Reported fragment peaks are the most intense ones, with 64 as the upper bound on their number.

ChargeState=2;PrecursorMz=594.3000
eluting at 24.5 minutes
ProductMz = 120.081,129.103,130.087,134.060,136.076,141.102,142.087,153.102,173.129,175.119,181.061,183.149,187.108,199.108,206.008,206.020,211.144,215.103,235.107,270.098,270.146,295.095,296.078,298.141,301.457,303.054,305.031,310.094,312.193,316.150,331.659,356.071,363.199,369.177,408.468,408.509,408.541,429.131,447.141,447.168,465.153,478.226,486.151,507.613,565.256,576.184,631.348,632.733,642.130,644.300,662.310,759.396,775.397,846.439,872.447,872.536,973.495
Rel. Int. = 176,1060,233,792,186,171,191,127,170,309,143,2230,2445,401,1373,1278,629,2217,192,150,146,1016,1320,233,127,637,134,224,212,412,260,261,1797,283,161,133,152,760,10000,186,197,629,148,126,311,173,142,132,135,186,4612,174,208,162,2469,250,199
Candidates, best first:
* DVTPIPSDSTR [0.99]
Explained intensity: 38% | Bonds covered: 8 of 10 | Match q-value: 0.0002 | Source protein: Small ribosomal subunit protein uS11 (RPS14, P62263) | Organism: Homo sapiens | Peptide ends: one end was not made by the enzyme
Peaks accounted for: 175.119 = y(1) +R; 363.199 = y(3) +ST; 478.226 = y(4) +D; 565.256 = y(5) +S; 662.310 = y(6) +P; 331.659 = y(6)^2+; 775.397 = y(7) +I; 872.447 = y(8) +P; 973.495 = y(9) +T; 215.103 = b(2) +DV; 316.150 = b(3) +T; 644.300 = y(6)-18; 298.141 = b(3)-18; 187.108 = a(2); 312.193 = int(TPI)

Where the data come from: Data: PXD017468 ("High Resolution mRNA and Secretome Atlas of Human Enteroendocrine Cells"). The sample analysed here came from Homo sapiens. Sample details: material: organoid conditioned medium; treatment: forskolin; dose: 10 µM; time: 24 h secretion after 5 days differentiation; extract: 10 kDa filtrate, endogenous peptides. Protease for the digest: trypsin. Which instrument and fragmentation? Q Exactive HF and HCD.